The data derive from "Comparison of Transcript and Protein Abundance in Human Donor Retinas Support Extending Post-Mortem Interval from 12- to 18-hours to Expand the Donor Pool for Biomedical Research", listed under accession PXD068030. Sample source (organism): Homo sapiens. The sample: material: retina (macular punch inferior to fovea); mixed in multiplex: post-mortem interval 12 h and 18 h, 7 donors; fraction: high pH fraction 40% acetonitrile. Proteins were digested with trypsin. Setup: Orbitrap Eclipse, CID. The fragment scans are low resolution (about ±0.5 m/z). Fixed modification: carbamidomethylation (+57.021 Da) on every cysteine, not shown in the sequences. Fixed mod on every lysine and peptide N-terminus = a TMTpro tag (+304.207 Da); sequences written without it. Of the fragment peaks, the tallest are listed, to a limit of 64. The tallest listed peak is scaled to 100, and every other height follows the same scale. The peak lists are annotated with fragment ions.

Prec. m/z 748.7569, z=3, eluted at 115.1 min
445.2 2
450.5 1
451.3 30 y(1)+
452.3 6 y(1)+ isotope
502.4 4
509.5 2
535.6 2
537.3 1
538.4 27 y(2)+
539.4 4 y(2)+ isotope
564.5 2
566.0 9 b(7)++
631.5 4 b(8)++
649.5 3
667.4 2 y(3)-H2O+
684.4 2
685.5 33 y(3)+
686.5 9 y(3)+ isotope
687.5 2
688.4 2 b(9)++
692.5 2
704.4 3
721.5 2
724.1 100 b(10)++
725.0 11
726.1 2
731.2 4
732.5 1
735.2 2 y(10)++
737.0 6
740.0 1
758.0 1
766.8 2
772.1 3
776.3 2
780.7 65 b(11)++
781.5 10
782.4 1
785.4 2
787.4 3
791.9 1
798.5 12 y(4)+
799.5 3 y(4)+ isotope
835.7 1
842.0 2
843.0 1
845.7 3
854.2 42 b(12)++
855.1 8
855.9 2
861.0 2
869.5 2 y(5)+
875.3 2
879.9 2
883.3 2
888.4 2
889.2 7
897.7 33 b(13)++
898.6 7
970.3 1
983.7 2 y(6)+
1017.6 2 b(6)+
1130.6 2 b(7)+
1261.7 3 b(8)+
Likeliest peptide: EDQVIQLMNAIFSK
How sure: 0.99
Mods: only the fixed ones | Theoretical neutral mass: 2243.2481 Da | Source protein: Dolichyl-diphosphooligosaccharide--protein glycosyltransferase subunit 2 (RPN2, P04844) | Location: 230-243 | Precursor neutral mass: 2243.249 Da